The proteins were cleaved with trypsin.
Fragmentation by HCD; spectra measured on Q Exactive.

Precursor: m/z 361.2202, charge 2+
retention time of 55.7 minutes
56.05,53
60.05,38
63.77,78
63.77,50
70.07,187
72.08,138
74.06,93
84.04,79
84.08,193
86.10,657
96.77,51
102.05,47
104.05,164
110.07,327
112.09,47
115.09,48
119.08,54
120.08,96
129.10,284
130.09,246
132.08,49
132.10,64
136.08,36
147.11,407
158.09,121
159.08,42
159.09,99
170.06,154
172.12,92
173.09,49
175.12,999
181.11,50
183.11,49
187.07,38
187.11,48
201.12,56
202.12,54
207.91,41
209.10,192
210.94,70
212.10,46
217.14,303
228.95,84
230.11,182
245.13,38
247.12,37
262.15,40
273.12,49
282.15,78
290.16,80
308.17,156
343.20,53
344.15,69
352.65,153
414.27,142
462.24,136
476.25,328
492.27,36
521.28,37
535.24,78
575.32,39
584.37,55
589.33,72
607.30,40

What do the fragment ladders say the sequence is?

Precursor neutral mass is 720.426 Da (m/z 361.2202, charge state 2+).

y ions, from the C-terminus, starting at water plus a proton (19.018):
y1 147.11: +128.09 = K
y? 414.27: +267.16 = an unassigned stretch
y? 584.37: +170.10 = perhaps A + V, or G + L/I (order unknown)
Remainder from the last y ion to MH+: 137.06 = H

The b ions, taken from the N-terminus, build up from a proton (1.007):
b2 209.10: +208.09 = perhaps A + H (order unknown)
b3 308.17: +99.07 = V
b5 462.24: +154.07 = perhaps G + P (order unknown)
b6 575.32: +113.08 = L/I
Interval from the last b ion to the full peptide (MH+ less H2O): 128.10 = K

The complement of y 584.37 lies 71.03 from b 209.10: A

From these steps alone: HAV[154.07]LK. L stands for leucine or isoleucine, which have the same mass.

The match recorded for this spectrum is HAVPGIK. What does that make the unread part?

Gap 154.07 -> PG (154.074)
The whole peptide comes to 720.428 Da, against 720.426 measured.

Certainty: fairly high
Identified fragments: 147.11 y1, 414.27 y4, 584.37 y6, 209.10 b2, 308.17 b3, 462.24 b5, 575.32 b6, 129.10 y1-H2O, 130.09 y1-NH3, 290.16 b3-H2O, 181.11 a2, 70.07 imm. P, 72.08 imm. V, 84.08 imm. K-NH3, 86.10 imm. L/I, 110.07 imm. H